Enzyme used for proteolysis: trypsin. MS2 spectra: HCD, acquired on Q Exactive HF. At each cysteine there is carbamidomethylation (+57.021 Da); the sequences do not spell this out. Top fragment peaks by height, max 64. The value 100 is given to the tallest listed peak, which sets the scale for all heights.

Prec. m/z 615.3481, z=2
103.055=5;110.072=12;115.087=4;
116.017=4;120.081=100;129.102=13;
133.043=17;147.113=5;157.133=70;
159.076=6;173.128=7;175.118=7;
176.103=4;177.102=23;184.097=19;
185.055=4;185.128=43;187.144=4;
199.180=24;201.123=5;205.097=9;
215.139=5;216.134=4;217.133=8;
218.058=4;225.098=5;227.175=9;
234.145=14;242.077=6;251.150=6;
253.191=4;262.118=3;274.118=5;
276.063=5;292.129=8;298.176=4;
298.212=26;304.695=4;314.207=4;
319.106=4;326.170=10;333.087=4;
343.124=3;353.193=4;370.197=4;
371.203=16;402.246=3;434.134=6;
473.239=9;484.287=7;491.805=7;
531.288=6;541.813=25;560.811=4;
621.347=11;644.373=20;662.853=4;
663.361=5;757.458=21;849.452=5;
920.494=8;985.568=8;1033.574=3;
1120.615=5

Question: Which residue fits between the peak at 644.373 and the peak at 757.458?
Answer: With a residue mass of 113.084, leucine or isoleucine (L/I) matches the gap of 113.085.

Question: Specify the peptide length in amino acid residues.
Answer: Residues: 9.

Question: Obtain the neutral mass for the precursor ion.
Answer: 1228.682 Da [(m/z − 1.00728) × 2].

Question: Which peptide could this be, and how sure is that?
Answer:
  FPK(succ)ILENLR 99%

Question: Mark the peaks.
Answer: 175.118 [y1 +R], 402.246 [y3 +NL], 531.288 [y4 +E], 644.373 [y5 +L], 757.458 [y6 +I], 985.568 [y7 +K(succ)], 541.813 [y8++ +P], 473.239 [b3 +FPK(succ)], 484.287 [y7-H2O++], 217.133 [a2], 120.081 [imm F]

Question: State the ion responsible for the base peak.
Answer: The signal at m/z 120.081 corresponds to imm F, namely the immonium ion of phenylalanine.